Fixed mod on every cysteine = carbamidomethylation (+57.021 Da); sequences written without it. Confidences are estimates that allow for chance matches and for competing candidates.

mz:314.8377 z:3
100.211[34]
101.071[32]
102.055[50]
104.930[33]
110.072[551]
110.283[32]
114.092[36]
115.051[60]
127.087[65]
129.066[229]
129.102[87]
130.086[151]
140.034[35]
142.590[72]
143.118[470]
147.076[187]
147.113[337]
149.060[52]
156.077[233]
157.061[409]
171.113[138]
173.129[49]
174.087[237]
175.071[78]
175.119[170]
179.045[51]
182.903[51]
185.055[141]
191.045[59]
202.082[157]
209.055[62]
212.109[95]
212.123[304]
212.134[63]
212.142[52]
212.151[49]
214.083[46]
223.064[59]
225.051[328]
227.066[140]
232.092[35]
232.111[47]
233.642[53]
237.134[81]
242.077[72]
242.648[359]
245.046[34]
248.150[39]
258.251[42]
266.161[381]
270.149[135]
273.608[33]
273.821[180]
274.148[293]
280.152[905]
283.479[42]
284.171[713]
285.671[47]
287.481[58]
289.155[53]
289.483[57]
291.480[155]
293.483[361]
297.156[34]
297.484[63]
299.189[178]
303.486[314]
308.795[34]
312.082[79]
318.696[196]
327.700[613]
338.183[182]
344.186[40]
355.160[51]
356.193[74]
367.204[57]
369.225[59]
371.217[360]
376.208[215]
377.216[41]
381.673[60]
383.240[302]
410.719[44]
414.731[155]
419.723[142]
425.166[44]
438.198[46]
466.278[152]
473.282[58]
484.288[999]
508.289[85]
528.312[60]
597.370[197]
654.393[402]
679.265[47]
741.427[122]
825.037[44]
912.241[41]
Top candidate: NSSGLTVHK, near certain
Calculated monoisotopic mass: 941.4930 Da
Matched intensity: 56%
Backbone bonds with an ion: 8 of 8
Taxon: Homo sapiens
Marked peaks:
- y(4), 484.29
- y(2), 284.17
- y(6)²⁺, 327.70
- imm. H, 110.07
- GL-CO internal, 143.12
- SS-H2O internal, 157.06
- y(6), 654.39
- y(2)-H2O, 266.16
- y(7)²⁺, 371.22
- y(4)²⁺, 242.65
- y(1), 147.11
- y(3), 383.24
- a(2), 174.09
- y(5), 597.37
- y(6)-H2O²⁺, 318.70
- SS-CO internal, 147.08
- TVH internal, 338.18
- y(5)²⁺, 299.19
- b(2), 202.08
- y(8)²⁺, 414.73
- y(4)-H2O, 466.28
- y(1)-NH3, 130.09
- b(2)-NH3, 185.06
- GL internal, 171.11
- y(7), 741.43
- y(1)-H2O, 129.10
- VH internal, 237.13
- SS internal, 175.07
- y(2)²⁺, 142.59
- y(4)-H2O²⁺, 233.64
- SSG-H2O internal, 214.08
- SSG internal, 232.09

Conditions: Organism: Homo sapiens. Sample conditions: strain: U2OS; material: cells; method: Q Exactive HF; fraction: F2. Digestion of the proteins employed trypsin. Fragmentation was carried out by HCD.